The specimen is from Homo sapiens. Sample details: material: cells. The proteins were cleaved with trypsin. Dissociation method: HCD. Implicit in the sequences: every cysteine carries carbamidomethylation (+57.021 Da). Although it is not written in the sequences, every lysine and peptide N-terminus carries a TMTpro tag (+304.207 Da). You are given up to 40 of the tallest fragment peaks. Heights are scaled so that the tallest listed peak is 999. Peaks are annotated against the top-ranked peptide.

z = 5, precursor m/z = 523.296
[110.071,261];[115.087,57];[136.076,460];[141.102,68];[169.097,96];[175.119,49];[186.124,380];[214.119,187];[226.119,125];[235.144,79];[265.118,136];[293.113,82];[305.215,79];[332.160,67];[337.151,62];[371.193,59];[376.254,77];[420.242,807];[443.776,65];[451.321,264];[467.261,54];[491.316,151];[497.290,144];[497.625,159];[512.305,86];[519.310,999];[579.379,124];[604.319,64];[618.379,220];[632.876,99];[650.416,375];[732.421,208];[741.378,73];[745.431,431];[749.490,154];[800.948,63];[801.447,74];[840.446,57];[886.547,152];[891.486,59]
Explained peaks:
110.07 → immonium H
136.08 → immonium Y
186.12 → internal VN-CO
214.12 → internal VN
226.12 → internal PQ
265.12 → internal YE-CO
293.11 → internal YE
305.22 → intact tag
420.24 → b1
443.78 → y5++
451.32 → y1
467.26 → internal PQLQ
491.32 → a2
497.29 → y10+++
497.63 → y10+++ iso1
512.31 → y6++
519.31 → b2
579.38 → y2
604.32 → internal PQLQH
618.38 → b3
632.88 → y8++
650.42 → y3
732.42 → b4
741.38 → internal PQLQHH
745.43 → y10++
749.49 → y4
800.95 → y11-H2O++
801.45 → y11-NH3++
886.55 → y5
891.49 → y12++
Call: DVVNVYEPQLQHHVAQK (prob. 99%)
Modified residues: only the fixed ones | Molecular formula: C105[13C]14H188N28[15N]4O33 | Monoisotopic mass: 2611.4368 Da | Intensity explained: 91% | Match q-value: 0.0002 | Protein: UDP-N-acetylhexosamine pyrophosphorylase (UAP1, Q16222) | Protein positions: 340-356 | Species: Homo sapiens